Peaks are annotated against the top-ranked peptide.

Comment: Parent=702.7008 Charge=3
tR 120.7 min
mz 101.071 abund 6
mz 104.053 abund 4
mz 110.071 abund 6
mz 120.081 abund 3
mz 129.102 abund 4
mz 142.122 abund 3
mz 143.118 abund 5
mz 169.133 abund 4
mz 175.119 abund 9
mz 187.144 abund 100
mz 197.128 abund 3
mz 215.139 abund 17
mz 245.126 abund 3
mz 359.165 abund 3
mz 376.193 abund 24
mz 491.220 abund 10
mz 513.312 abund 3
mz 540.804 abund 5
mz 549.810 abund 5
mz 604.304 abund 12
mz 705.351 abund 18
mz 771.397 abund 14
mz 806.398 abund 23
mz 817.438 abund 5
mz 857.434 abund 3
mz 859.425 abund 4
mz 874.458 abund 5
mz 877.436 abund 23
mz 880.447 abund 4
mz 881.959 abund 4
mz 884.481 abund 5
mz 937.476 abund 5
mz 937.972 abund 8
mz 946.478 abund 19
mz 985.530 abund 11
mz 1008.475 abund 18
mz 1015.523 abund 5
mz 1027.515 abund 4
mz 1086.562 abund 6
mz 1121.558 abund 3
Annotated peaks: 175.119 (y1) | 376.193 (y3) | 491.220 (y4) | 604.304 (y5) | 705.351 (y6) | 806.398 (y7) | 877.436 (y8) | 1008.475 (y9) | 1121.558 (y10) | 817.438 (y14++) | 881.959 (y15++) | 946.478 (y16++) | 215.139 (b2) | 857.434 (b7) | 985.530 (b8) | 549.810 (b9++) | 245.126 (y2-NH3) | 359.165 (y3-NH3) | 859.425 (y8-H2O) | 937.476 (y16-H2O++) | 937.972 (y16-NH3++) | 197.128 (b2-H2O) | 540.804 (b9-H2O++) | 187.144 (a2) | 513.312 (int. LRDK) | 104.053 (Imm-M)
First choice: TIEELRDKIMATTIDNSR (confidence 99%)
Chemical formula: C87H152N26O32S
Calculated mass: 2105.0787 Da
Precursor mass error: +0.9 ppm
Explained intensity: 82%
Bond coverage: 13 of 17
Source protein: Keratin, type I cytoskeletal 15 (KRT15, P19012)
Residues: 159-176
Organism: Homo sapiens
Order taken from the database: T1-I2, L5-D7, N16-S17

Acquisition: The analysed material came from Homo sapiens. Enzyme used for proteolysis: trypsin. Fragmentation was carried out by HCD.